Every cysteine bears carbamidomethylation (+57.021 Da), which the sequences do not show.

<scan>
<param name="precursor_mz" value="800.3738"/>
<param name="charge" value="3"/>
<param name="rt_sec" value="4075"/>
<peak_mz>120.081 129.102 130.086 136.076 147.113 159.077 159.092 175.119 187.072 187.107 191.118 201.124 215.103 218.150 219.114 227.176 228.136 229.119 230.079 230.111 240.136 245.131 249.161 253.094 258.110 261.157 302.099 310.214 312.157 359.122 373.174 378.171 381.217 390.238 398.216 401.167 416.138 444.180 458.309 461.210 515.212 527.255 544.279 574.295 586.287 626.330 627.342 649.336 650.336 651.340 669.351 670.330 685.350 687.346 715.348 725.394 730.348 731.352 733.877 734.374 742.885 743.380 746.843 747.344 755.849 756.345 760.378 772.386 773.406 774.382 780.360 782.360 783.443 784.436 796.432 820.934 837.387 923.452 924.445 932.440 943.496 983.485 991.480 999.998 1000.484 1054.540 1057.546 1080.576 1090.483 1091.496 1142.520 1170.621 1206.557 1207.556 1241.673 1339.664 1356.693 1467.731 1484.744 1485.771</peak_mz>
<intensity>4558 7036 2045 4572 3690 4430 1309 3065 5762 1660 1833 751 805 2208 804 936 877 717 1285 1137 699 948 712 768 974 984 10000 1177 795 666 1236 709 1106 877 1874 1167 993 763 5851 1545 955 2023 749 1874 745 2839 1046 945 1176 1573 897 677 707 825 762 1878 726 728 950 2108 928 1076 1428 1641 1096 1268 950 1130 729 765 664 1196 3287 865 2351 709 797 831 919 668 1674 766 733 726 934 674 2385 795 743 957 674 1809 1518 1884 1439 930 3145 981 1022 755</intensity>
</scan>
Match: DADVNDEGVQN[+0.9840]ALNFAVVEHNK
Reliability: almost certain
PTMs: deamidation on N11; Chemical formula: C101H155N29O39; Monoisotopic mass: 2398.1037 Da; Mass error: -1.7 ppm; Intensity explained: 54%; Cleavages seen: 18 of 21; Protein's organism: Dicentrarchus labrax; Measured neutral mass: 2398.100 Da; Order not fixed by the main ion series: D1-A2, D6-E7, G8-V9
Fragment ions: 302.10 b3 | 129.10 y1-H2O | 187.07 b2 | 120.08 immonium F | 159.08 a2 | 147.11 y1 | 1356.69 y12 | 626.33 y5 | 1057.55 y9 | 796.43 y7 | 734.37 y13-NH3²⁺ | 130.09 y1-NH3 | 527.26 y4 | 725.39 y6 | 398.22 y3 | 191.12 internal-FA-CO | 1170.62 y10 | 943.50 y8 | 187.11 internal-DV-CO | 1241.67 y11 | 230.08 internal-ND | 373.17 a4 | 401.17 b4 | 743.38 y13²⁺ iso1 | 1484.74 y13 | 416.14 internal-NDEG | 261.16 y2 | 1467.73 y13-NH3 | 515.21 b5 | 733.88 y13-H2O²⁺ | 1339.66 y12-NH3 | 742.89 y13²⁺ | 228.14 internal-VQ | 215.10 internal-DV | 219.11 internal-FA | 201.12 internal-VE-CO | 991.48 y18-NH3²⁺ | 1000.00 y18²⁺ | 229.12 internal-VE | 820.93 y15²⁺ | 670.33 y12-NH3²⁺ | 359.12 internal-NDE

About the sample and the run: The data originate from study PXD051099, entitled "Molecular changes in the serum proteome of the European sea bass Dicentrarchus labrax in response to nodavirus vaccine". Source organism: Dicentrarchus labrax. Sample details: material: blood serum. Digested with trypsin. Instrument of acquisition: Orbitrap Exploris 480.